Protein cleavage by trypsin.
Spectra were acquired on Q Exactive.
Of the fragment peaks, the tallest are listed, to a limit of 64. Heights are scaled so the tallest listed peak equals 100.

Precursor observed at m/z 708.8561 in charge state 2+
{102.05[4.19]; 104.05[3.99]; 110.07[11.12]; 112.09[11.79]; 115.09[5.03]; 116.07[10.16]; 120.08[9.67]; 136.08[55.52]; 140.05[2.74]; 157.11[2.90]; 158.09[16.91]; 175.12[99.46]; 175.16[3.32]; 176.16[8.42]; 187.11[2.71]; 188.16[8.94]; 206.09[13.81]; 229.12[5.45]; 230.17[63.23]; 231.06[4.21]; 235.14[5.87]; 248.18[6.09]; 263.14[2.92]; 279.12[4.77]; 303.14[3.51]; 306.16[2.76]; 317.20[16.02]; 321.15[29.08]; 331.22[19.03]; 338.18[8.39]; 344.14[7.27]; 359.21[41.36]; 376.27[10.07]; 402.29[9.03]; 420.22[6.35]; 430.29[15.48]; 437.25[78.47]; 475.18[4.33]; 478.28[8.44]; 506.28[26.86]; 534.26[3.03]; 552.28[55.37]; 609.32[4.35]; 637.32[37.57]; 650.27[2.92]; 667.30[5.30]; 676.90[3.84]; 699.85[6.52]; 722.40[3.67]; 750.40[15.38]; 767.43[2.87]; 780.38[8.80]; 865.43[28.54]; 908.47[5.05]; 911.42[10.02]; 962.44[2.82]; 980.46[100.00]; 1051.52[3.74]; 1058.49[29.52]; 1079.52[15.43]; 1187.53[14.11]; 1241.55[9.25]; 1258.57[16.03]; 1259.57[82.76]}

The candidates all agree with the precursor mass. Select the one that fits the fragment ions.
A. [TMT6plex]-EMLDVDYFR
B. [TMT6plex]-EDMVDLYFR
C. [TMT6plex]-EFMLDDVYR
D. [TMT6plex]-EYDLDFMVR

Answer C: [TMT6plex]-EFMLDDVYR.

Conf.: 99%
Fragment assignments: 980.46 is b6+ | 175.12 is y1+ | 437.25 is y3+ | 230.17 is whole tag | 136.08 is Imm-Y | 552.28 is y4+ | 359.21 is b1+ | 637.32 is b3+ | 1058.49 is y8+ | 321.15 is y2-NH3+ | 865.43 is b5+ | 506.28 is b2+ | 331.22 is a1+ | 158.09 is y1-NH3+ | 1079.52 is b7+ | 750.40 is b4+ | 112.09 is Imm-R-NH3 | 911.42 is y7+ | 120.08 is Imm-F | 780.38 is y6+ | 478.28 is a2+ | 338.18 is y2+ | 344.14 is internal LDD | 699.85 is p-H2O++ | 420.22 is y3-NH3+ | 235.14 is internal VY-CO | 229.12 is internal LD | 667.30 is y5+ | 279.12 is internal FM | 609.32 is a3+ | 475.18 is internal MLDD | 231.06 is internal DD | 102.05 is Imm-E | 104.05 is Imm-M | 1051.52 is a7+ | 722.40 is a4+ | 534.26 is y4-H2O+ | 263.14 is internal VY | 650.27 is y5-NH3+ | 157.11 is y1-H2O+ | 962.44 is b6-H2O+